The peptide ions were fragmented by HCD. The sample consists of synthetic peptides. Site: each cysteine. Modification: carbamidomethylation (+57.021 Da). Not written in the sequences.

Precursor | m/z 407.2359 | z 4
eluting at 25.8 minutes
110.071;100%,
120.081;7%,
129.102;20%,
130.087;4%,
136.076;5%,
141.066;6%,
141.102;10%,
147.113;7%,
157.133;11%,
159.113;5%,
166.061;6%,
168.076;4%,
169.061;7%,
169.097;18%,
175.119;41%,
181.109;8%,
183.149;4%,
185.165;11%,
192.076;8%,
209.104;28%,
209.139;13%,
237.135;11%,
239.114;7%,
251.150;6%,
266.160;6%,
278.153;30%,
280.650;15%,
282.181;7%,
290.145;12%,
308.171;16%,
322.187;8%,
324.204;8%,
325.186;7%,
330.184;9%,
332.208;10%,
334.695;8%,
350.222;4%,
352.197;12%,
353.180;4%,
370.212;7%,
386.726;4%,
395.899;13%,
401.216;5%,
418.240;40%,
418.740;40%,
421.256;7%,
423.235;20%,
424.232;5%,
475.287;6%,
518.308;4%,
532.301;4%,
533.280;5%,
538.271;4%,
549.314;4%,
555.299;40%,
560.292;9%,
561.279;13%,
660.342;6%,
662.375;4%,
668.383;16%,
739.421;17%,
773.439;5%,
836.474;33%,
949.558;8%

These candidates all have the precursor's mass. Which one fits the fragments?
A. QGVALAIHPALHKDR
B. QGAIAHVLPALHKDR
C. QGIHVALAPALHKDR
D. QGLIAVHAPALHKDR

B, which is QGAIAHVLPALHKDR. Matching b and y ions: 12 for A, 14 for B, 11 for C and 11 for D.

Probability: 99%
Ion assignments: 110.07 -> imm. H; 141.10 -> int. PA-CO; 168.08 -> b2-H2O; 169.06 -> b2-NH3; 169.10 -> int. PA; 175.12 -> y1; 181.11 -> int. AH-CO; 209.10 -> int. AH; 209.14 -> int. HV-CO; 237.14 -> int. HV; 239.11 -> b3-H2O; 251.15 -> int. LH; 266.16 -> int. HK; 278.15 -> y4(2+); 280.65 -> b6-H2O(2+); 282.18 -> int. LPA; 290.15 -> y2; 308.17 -> int. AHV; 322.19 -> int. IAH; 330.18 -> b7-H2O(2+); 334.70 -> y5(2+); 352.20 -> b4-H2O; 353.18 -> b4-NH3; 370.21 -> b4; 386.73 -> b8-H2O(2+); 395.90 -> y10(3+); 401.22 -> y3-NH3; 418.24 -> y3; 418.74 -> y7(2+); 421.26 -> int. IAHV; 423.24 -> b5-H2O; 475.29 -> y8(2+); 538.27 -> y4-NH3; 555.30 -> y4; 560.29 -> b6-H2O; 561.28 -> b6-NH3; 660.34 -> b7-NH3; 668.38 -> y5; 739.42 -> y6; 836.47 -> y7; 949.56 -> y8